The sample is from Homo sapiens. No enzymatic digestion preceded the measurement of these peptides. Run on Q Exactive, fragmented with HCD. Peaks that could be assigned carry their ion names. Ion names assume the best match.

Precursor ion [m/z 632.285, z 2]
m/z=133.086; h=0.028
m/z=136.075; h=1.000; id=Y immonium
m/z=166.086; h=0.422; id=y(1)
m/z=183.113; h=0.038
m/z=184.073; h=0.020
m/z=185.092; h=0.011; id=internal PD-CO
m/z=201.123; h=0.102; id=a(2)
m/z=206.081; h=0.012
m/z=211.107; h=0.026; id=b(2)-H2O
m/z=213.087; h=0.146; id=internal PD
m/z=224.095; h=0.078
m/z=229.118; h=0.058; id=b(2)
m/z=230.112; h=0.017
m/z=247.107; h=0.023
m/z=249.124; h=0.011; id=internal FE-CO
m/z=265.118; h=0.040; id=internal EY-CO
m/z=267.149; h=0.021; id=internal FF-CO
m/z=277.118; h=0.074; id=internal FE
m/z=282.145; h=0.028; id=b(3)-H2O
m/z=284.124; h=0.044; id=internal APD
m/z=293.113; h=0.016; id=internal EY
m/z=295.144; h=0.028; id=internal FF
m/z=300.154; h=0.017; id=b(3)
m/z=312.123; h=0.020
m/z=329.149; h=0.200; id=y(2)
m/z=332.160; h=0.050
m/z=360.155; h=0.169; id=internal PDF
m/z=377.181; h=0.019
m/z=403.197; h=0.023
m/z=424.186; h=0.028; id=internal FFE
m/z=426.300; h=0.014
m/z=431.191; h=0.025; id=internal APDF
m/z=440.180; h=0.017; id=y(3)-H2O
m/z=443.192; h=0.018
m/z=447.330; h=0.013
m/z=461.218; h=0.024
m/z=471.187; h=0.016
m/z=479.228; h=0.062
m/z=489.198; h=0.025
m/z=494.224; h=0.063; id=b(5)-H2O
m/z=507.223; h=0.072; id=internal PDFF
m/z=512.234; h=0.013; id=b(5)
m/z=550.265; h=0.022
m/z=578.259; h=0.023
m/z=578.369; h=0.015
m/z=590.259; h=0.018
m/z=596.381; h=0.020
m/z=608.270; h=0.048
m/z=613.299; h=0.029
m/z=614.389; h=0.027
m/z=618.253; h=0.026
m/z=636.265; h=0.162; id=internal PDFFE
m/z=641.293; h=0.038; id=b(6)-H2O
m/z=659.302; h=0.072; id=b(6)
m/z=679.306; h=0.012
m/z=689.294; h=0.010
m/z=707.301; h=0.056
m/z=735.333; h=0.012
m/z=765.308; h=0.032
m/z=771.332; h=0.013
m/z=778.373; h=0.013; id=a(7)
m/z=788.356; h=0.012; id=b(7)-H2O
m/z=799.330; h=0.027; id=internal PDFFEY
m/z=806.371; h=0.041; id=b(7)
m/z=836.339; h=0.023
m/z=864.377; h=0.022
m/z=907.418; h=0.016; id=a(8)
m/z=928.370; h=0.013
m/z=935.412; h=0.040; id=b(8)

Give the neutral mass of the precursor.
1262.555 Da, which is the difference m/z − 1.00728 multiplied by 2.

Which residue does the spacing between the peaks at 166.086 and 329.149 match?
Taking the difference yields 163.063, in agreement with tyrosine (Y), residue mass 163.063.

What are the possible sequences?
EVAPDFFEYF, very strong, 99%

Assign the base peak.
That's Y immonium at m/z 136.075, in other words the immonium ion of tyrosine.